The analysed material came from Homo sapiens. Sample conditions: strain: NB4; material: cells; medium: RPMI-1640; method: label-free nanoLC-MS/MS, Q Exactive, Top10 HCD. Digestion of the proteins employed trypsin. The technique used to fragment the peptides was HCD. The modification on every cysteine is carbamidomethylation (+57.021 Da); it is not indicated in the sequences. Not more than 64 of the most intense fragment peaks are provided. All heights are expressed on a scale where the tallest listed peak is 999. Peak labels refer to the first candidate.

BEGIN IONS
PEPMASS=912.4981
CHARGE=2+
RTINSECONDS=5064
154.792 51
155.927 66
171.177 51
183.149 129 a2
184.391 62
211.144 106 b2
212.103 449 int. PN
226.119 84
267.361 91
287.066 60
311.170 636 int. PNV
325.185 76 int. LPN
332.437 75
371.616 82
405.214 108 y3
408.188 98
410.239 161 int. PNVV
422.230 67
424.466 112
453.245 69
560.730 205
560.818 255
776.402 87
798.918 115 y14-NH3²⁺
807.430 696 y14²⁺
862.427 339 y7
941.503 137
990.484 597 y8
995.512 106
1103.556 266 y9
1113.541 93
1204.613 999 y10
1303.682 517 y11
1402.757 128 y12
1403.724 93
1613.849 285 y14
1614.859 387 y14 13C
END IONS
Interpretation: PLPNVVTLQQDITTER 99%
PTMs: none
Elemental formula: C79H134N22O27
Precursor mass error: +1.5 ppm
Explained intensity: 76%
Protein match: pre-rRNA 2'-O-ribose RNA methyltransferase FTSJ3 (FTSJ3, Q8IY81)
Protein positions: 82-97
Species: Homo sapiens
Neutral mass: 1822.982 Da